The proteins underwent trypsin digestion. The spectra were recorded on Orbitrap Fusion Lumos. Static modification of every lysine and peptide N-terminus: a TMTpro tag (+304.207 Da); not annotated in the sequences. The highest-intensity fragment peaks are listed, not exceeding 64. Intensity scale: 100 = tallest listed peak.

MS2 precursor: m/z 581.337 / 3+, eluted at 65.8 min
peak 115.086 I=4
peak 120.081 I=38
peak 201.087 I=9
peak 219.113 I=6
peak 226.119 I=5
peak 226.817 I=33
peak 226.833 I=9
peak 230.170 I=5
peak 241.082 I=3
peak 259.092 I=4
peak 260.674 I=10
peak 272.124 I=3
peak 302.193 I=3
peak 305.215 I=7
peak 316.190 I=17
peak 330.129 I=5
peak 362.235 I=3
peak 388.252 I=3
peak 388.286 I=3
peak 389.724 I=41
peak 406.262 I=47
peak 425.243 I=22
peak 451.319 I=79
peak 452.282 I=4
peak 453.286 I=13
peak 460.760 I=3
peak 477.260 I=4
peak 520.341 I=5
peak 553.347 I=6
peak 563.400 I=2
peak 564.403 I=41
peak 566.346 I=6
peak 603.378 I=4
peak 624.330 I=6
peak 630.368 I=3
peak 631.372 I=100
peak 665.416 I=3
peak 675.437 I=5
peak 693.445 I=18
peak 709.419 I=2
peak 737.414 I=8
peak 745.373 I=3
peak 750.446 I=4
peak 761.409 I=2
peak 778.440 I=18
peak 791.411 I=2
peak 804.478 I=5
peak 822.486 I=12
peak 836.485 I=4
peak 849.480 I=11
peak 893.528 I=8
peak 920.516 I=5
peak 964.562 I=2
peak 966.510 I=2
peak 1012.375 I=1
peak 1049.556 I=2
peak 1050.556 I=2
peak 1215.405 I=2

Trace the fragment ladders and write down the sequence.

The precursor ion (m/z 581.337, charge 3+) has a neutral mass of 1740.989 Da.

y-ion ladder, read starting at the C-terminus, from H2O plus a proton (19.018):
y1 451.319: +432.301 = K(+304.21)
y2 564.403: +113.084 = L/I
y3 693.445: +129.042 = E
y4 822.486: +129.041 = E
y5 893.528: +71.042 = A
y6 964.562: +71.034 = A
What is left from the last y ion to MH+: 777.43 = a gap (residues unknown)

b series read N-terminus first; origin at a proton (1.007):
b1 406.262: +405.255 = T with the terminal +304.21
b3 631.372: +225.110 = a gap that could be P + Q
b4 778.440: +147.068 = F
b5 849.480: +71.040 = A
b6 920.516: +71.036 = A
b7 1049.556: +129.040 = E
From: last b ion; to: whole peptide (MH+ - H2O); difference: 674.43 = a gap (residues unknown)

From these steps alone: T<225.110>FAAEELK. Each L may be isoleucine.

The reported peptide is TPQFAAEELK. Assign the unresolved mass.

PQ accounts for the 225.110 gap (calc. 225.111).
The whole peptide comes to 1740.991 Da, against 1740.989 measured.

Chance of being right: 0.99
Peak identities: 451.319 = y1 | 564.403 = y2 | 693.445 = y3 | 822.486 = y4 | 893.528 = y5 | 964.562 = y6 | 406.262 = b1 | 631.372 = b3 | 778.440 = b4 | 849.480 = b5 | 920.516 = b6 | 1049.556 = b7 | 675.437 = y3-H2O | 804.478 = y4-H2O | 761.409 = b4-NH3 | 603.378 = a3 | 750.446 = a4 | 201.087 = internal-AE | 219.113 = internal-FA | 226.119 = internal-PQ | 241.082 = internal-EE-H2O | 259.092 = internal-EE | 272.124 = internal-AAE | 330.129 = internal-AEE | 120.081 = imm. F | 305.215 = tag ion | 1050.556 = b7 13C